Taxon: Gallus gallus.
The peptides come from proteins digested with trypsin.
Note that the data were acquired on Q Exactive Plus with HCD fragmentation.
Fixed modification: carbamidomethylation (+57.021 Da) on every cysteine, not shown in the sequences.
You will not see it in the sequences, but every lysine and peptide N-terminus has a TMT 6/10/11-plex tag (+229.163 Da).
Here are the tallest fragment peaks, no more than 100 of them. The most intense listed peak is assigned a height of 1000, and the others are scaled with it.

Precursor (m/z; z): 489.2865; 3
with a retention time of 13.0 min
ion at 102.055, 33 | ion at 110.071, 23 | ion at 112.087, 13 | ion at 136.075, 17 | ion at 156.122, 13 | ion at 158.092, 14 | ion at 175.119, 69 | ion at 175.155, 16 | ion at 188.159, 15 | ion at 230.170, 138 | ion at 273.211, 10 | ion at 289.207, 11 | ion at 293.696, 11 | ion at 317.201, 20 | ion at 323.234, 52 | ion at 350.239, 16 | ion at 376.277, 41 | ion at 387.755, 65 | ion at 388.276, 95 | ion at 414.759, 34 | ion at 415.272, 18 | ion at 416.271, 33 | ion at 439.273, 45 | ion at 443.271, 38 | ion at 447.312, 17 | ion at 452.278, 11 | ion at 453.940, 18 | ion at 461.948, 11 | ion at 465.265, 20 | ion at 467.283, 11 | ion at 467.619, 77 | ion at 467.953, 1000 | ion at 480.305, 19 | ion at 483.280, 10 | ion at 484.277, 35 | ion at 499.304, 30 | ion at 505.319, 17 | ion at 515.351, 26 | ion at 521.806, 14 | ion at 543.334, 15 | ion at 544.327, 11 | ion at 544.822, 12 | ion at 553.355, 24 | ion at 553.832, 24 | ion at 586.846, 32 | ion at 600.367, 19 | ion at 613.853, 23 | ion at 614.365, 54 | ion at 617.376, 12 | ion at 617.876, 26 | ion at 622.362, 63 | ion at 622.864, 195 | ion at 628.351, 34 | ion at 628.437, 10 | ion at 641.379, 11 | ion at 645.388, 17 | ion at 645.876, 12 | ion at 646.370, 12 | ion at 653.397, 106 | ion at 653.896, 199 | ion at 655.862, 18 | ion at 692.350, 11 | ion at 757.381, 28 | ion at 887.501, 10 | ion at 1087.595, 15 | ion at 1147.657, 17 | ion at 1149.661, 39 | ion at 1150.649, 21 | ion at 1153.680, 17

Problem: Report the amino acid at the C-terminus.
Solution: It is arginine (R).

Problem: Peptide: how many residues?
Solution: The peptide is 8 residues long.

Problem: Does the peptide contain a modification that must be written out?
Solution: Yes, this peptide carries oxidation on M3.

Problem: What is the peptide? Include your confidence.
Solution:
  SVM[+15.9949]EELKR | 99%

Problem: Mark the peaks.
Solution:
| m/z | ion |
|---|---|
| 102.055 | imm E |
| 112.087 | imm R-NH3 |
| 158.092 | y1-NH3 |
| 175.119 | y1 |
| 230.170 | tag ion |
| 289.207 | a1 |
| 317.201 | b1 |
| 323.234 | y3^2+ |
| 387.755 | y4^2+ |
| 388.276 | a2 |
| 416.271 | b2 |
| 443.271 | y5-H2O^2+ |
| 452.278 | y5^2+ |
| 467.953 | parent-CH4SO^3+ |
| 483.280 | parent-H2O^3+ |
| 515.351 | y2-NH3 |
| 628.351 | b4-CH4SO |
| 628.437 | y3-NH3 |
| 646.370 | b7^2+ |
| 692.350 | b4 |

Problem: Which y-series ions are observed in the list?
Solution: y1, y3, y4 and y5.